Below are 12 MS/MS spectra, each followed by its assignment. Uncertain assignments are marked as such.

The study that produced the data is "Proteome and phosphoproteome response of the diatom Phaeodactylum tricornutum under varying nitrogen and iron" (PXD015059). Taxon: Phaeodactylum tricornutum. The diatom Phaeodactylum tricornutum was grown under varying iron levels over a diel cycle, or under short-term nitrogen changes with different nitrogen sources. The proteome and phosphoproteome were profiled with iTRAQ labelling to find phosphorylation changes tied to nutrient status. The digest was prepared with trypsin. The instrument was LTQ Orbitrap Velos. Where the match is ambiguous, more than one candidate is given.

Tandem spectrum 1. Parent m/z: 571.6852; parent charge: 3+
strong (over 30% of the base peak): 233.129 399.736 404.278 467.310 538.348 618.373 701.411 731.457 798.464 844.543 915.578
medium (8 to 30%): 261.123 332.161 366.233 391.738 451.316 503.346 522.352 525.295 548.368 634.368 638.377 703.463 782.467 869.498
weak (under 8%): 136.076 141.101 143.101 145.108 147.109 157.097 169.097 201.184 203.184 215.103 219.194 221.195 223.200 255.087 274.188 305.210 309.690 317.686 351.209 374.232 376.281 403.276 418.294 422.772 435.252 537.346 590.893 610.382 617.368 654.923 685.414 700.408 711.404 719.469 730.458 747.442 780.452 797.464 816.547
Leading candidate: [+304.2054]-VVDLLAP[+15.9949]YAK[+304.2054], probability 55%; something else, probability 45%
Peak annotations:
136.076: immonium Y
215.103: int VD
305.210: whole tag
376.281: a1
399.736: y4++
404.278: b1
435.252: y5++
451.316: y1
503.346: b2
522.352: y2
618.373: b3
685.414: y3
703.463: a4
731.457: b4
780.452: y4-H2O
798.464: y4
816.547: a5
844.543: b5
869.498: y5
915.578: b6

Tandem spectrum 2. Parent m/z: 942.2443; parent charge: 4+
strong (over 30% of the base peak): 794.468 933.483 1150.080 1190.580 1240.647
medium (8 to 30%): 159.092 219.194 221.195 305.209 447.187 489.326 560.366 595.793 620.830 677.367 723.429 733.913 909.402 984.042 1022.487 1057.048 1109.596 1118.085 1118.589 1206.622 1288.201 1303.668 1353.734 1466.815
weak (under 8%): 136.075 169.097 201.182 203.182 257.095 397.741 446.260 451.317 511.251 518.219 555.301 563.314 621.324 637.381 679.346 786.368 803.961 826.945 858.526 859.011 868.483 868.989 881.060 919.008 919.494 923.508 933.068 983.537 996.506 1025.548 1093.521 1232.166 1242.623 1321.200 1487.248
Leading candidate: [+304.2054]-AIAYAPYADLIWM[+15.9949]ETK[+304.2054]IPAIDDAAQFSR isolated at M+1, probability 98%
Calculated mass: 3763.9745 Da; Matched intensity: 66%; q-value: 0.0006; Taxon: Phaeodactylum tricornutum
Peak annotations:
136.075: immonium Y
159.092: immonium W
169.097: int AP
305.209: whole tag
447.187: int PYAD
489.326: b2
560.366: b3
595.793: y11++
679.346: y6
723.429: b4
794.468: b5
868.483: y13++
868.989: y13++ isotope
909.402: y8
919.008: y14++
983.537: y15++
984.042: y15++ isotope
1022.487: y9
1057.048: y16++
1093.521: y10
1118.085: y17-CH4SO++
1118.589: y17-CH4SO++ isotope
1150.080: y17++
1190.580: y11
1206.622: y18++
1240.647: b9
1288.201: b17++
1303.668: y12
1353.734: b10
1466.815: b11

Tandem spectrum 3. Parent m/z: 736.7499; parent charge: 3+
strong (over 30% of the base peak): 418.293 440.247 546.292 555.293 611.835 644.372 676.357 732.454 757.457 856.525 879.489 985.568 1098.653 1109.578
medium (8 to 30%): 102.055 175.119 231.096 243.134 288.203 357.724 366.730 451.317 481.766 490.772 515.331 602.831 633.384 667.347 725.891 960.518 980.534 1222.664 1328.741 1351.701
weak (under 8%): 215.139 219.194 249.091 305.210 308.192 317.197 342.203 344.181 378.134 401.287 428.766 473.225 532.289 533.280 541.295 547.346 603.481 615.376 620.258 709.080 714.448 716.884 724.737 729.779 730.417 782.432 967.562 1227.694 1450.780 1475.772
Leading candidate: [+304.2054]-IQSVM[+15.9949]TELEVLENLLR isolated at M+1, probability 99%
Calculated mass: 2206.2186 Da; Matched intensity: 66%; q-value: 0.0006; Taxon: Phaeodactylum tricornutum
Peak annotations:
102.055: immonium E
175.119: y1
215.139: int EL-CO
231.096: int TE
243.134: int EL
249.091: int M[+15.9949]T
288.203: y2
305.210: whole tag
342.203: int LEV
344.181: int TEL
378.134: int M[+15.9949]TE
401.287: y3
418.293: b1
428.766: y7++
473.225: int TELE
515.331: y4
615.376: b3-H2O
633.384: b3
644.372: y5
714.448: b4-H2O
732.454: b4
757.457: y6
856.525: y7
879.489: b5
967.562: y8-H2O
980.534: b6
985.568: y8
1098.653: y9
1109.578: b7
1222.664: b8
1227.694: y10
1328.741: y11
1351.701: b9
1450.780: b10
1475.772: y12

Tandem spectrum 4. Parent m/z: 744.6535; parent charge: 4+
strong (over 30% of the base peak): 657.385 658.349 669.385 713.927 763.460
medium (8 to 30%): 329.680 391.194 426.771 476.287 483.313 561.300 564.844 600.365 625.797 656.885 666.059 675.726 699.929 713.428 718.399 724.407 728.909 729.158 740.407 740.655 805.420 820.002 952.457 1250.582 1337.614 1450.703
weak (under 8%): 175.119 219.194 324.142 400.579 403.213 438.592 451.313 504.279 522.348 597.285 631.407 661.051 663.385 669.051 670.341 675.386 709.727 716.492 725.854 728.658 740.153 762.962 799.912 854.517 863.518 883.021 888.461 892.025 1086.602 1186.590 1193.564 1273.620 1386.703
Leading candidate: [+304.2054]-K[+304.2054]DLYANIVLSGGT[-18.0106]TM[+15.9949]FPGISER, probability 45%; [+304.2054]-K[+304.2054]DLYANIVLSGGTT[-18.0106]M[+15.9949]FPGISER, probability 45%
Localization is not certain.
Peak annotations for the first candidate:
175.119: y1
329.680: y6++
391.194: y3
403.213: y7++
426.771: b2++
483.313: b3++
504.279: y4
561.300: y5
564.844: b4++
597.285: y11++
600.365: b5++
625.797: y12++
657.385: b6++
658.349: y6
713.927: b7++
725.854: y14++
728.658: prec-CH4SO++++
728.909: prec-CH4SO++++ isotope
729.158: prec-CH4SO++++ 2nd isotope
740.153: prec-H2O++++
740.407: prec-NH3++++
740.655: prec-NH3++++ isotope
763.460: b8++
805.420: y7
820.002: b9++
854.517: b10-H2O++
863.518: b10++
883.021: b11-H2O++
888.461: y8-CH4SO
892.025: b11++
952.457: y8
1186.590: y12-CH4SO
1193.564: y11
1250.582: y12
1273.620: y13-CH4SO
1337.614: y13
1386.703: y14-CH4SO
1450.703: y14

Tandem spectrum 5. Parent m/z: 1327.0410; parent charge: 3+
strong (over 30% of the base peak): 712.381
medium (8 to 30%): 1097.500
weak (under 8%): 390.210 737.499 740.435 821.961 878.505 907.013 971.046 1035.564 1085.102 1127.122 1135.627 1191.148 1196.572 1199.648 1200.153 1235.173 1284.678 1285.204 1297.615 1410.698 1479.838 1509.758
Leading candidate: [+304.2054]-K[+304.2054]LINDATDYLGQEVTQAVITVPAYFNDSQR isolated at M+1, probability 95%
Calculated mass: 3977.0996 Da; Matched intensity: 32%; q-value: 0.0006; Taxon: Phaeodactylum tricornutum
Peak annotations:
390.210: y3
737.499: b1
740.435: b8++
821.961: b9++
878.505: b10++
907.013: b11++
971.046: b12++
1035.564: b13++
1085.102: b14++
1097.500: y9
1127.122: b15-NH3++
1135.627: b15++
1191.148: b16-NH3++
1196.572: y10
1199.648: b16++
1200.153: b16++ isotope
1235.173: b17++
1297.615: y11
1410.698: y12
1479.838: b8
1509.758: y13

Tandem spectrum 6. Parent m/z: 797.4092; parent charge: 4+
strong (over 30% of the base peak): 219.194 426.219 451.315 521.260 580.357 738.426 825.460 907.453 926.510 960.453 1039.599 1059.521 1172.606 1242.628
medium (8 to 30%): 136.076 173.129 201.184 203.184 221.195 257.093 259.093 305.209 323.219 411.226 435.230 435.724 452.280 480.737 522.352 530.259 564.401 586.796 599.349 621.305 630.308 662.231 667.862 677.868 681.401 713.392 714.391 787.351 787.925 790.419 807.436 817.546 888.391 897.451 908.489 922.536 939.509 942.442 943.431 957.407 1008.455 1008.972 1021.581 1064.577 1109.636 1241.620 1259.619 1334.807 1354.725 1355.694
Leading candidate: [+304.2054]-FFNC[+57.0215]SVLSITDAGDSDILTSGTK[+304.2054]E isolated at M+1, probability 99%
Calculated mass: 3184.6059 Da; Matched intensity: 54%; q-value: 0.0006; Taxon: Phaeodactylum tricornutum
Peak annotations:
452.280: b1
580.357: y2
599.349: b2
677.868: y10++
681.401: y3
713.392: b3
714.391: b3 isotope
738.426: y4
790.419: y13-H2O++
807.436: y5-H2O
825.460: y5
907.453: y15++
908.489: y6-H2O
926.510: y6
942.442: b5-H2O
943.431: b5-NH3
960.453: b5
1021.581: y7-H2O
1039.599: y7
1059.521: b6
1172.606: b7
1241.620: b8-H2O
1242.628: b8-NH3
1259.619: b8
1354.725: y10
1355.694: b9-NH3

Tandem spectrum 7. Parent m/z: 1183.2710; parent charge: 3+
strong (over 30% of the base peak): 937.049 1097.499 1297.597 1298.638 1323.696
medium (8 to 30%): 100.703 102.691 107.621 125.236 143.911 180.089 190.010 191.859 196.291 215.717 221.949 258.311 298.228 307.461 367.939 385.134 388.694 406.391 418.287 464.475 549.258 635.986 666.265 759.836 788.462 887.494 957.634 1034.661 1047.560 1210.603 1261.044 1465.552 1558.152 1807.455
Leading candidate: [+304.2054]-LINDATDYLGQEVTQAVITVPAYFNDSQR isolated at M+2, probability 50%; [+304.2054]-LINDATDYLGQEVTQ[+0.9840]AVITVPAYFNDSQR isolated at M+1, probability 5%; something else, probability 45%
The 1 Da shift has two readings: isotope or deamidation.
Peak annotations for the first candidate:
418.287: b1
549.258: y9++
1047.560: b7
1097.499: y9
1210.603: b8
1297.597: y11
1298.638: y23-H2O++
1323.696: b9

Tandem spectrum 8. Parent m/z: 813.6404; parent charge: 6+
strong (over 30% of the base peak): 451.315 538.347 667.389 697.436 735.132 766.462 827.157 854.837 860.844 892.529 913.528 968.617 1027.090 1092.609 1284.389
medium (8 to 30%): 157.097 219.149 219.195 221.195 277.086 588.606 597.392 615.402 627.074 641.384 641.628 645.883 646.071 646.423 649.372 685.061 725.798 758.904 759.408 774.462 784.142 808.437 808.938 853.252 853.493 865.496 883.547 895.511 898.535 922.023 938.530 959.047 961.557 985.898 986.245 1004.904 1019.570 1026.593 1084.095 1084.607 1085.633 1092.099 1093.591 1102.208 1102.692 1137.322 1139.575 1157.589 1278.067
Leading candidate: [+304.2054]-K[+304.2054]K[+304.2054]APLSVELGPGIM[+15.9949]ETIFDGIQRPLETIFVESK[+304.2054] isolated at M+1, probability 65%; [+304.2054]-K[+304.2054]K[+304.2054]APLSVELGP[+15.9949]GIMETIFDGIQRPLETIFVESK[+304.2054] isolated at M+1, probability 30%
Localization is not certain.
Taxon: Phaeodactylum tricornutum
Peak annotations for the first candidate:
277.086: int M[+15.9949]E
451.315: y1
538.347: y2
627.074: b9+++
646.071: b10+++
649.372: y3-H2O
667.389: y3
697.436: b12+++
735.132: b13+++
766.462: y4
784.142: b14+++
827.157: b15+++
860.844: b16+++
895.511: y5-H2O
898.535: b17+++
913.528: y5
968.617: b10++
985.898: b19+++
1004.904: b20+++
1092.099: y16++
1092.609: y16++ isotope
1102.208: b13++
1137.322: b23+++

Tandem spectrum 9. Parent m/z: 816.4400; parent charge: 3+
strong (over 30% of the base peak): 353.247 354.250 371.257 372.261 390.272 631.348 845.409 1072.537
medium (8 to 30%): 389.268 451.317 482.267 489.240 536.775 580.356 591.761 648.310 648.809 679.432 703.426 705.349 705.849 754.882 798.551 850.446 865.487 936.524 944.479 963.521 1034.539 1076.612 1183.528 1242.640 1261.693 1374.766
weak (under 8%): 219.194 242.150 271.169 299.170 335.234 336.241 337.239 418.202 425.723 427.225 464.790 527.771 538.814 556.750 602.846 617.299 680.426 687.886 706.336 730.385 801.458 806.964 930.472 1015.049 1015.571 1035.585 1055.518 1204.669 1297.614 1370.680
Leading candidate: [+304.2054]-TSLDELLQGIQVDLQANER isolated at M+1, probability 99%
Calculated mass: 2445.3018 Da; Matched intensity: 28%; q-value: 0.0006; Taxon: Phaeodactylum tricornutum
Peak annotations:
299.170: int LQG
418.202: y3
489.240: y4
527.771: y9-H2O++
536.775: y9++
617.299: y5
730.385: y6
845.409: y7
850.446: b5
944.479: y8
963.521: b6
1055.518: y9-NH3
1072.537: y9
1076.612: b7
1204.669: b8
1242.640: y11
1261.693: b9
1374.766: b10

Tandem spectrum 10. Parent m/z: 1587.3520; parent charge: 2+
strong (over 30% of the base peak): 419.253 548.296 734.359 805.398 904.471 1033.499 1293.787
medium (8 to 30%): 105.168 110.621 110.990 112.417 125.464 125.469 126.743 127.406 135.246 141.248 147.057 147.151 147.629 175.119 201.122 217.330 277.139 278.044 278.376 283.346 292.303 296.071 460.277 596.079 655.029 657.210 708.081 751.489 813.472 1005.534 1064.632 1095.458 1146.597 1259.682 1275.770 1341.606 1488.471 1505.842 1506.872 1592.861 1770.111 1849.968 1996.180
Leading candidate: [+304.2054]-NEADAVEIISGLSPDGLTLGTPIAM[+15.9949]LVR isolated at M+1, probability 80%; something else, probability 20%
Peak annotations:
175.119: y1
201.122: int IS
419.253: b1
548.296: b2
734.359: b4
805.398: b5
904.471: b6
1005.534: y20-NH3++
1033.499: b7
1146.597: b8
1259.682: b9
1293.787: y13-CH4SO

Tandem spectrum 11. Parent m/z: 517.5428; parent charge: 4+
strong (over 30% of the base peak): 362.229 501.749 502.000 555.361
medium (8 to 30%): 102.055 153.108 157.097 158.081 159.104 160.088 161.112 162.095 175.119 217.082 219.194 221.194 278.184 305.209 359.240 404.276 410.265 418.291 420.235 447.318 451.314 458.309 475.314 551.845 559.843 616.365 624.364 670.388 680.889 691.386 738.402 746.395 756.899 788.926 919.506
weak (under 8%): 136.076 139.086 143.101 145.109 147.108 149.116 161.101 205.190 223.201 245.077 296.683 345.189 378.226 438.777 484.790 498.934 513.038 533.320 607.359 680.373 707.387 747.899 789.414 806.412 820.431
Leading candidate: none found

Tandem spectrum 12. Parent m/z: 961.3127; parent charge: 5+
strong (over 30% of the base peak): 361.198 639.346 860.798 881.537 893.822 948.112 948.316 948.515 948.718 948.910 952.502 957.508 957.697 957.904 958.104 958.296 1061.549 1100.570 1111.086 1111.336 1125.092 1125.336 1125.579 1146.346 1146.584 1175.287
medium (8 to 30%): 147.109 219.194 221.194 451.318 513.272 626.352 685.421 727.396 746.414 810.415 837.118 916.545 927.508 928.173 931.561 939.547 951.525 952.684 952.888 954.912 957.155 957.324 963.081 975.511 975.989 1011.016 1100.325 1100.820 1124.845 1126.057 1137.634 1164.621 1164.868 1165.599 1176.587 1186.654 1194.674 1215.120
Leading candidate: unassigned